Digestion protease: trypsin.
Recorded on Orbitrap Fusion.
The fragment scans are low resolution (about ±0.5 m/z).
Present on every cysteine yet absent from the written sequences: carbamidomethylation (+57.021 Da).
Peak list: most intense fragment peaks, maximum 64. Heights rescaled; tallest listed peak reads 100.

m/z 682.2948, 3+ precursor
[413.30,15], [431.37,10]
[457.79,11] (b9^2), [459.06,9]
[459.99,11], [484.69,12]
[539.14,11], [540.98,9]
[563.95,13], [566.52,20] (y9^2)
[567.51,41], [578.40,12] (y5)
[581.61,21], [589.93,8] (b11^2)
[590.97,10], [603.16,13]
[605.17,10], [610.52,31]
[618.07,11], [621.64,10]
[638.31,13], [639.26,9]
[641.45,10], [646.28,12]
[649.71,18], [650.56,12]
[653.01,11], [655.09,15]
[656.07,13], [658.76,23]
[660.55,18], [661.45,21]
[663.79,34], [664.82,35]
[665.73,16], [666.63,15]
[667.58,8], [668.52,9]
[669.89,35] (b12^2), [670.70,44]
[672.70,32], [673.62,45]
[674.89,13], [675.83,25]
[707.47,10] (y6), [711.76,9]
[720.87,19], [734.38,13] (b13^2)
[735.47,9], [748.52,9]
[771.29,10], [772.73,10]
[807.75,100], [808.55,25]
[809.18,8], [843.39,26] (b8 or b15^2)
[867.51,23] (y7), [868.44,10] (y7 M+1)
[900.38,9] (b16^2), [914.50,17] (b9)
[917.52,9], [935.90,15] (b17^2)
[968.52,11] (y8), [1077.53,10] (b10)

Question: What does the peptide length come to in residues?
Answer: 18 residues.

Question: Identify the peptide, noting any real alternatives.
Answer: {"DVKEADQGAYTCEAM[+15.9949]NAR": "95%"}

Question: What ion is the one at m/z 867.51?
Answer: The peak at m/z 867.51 belongs to y7, i.e. the last 7 residues (CEAMNAR), charge 1+.

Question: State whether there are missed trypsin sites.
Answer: Missed sites: 1, after K3.

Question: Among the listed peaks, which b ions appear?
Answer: b9, b10, b11, b12, b13, b16 and b17.